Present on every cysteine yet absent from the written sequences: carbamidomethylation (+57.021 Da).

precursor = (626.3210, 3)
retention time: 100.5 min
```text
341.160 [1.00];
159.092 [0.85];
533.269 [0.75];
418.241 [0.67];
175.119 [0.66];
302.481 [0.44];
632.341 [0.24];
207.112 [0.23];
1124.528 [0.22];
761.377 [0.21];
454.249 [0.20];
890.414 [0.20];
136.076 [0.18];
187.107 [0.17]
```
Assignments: internal-PGW 341.160, imm(W) 159.092, y5+ 533.269, y4+ 418.241, y1+ 175.119, y6+ 632.341, y10+ 1124.528, y7+ 761.377, y8+ 890.414, b2+ 187.107
Likeliest peptide: VSIPGWISFEQ(+0.98)VDTAAR (99%)
Calculated monoisotopic mass: 1875.9367 Da
Precursor mass error: +2.4 ppm
Protein match: HU family DNA-binding protein (NMQ05_17290, A0ACD4B633)
Measured neutral mass: 1875.941 Da

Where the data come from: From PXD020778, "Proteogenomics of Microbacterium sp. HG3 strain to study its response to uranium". Species sampled: Microbacterium sp. Conditions of this sample: strain: HG3. Cleaved with trypsin. Data acquired on Q Exactive HF.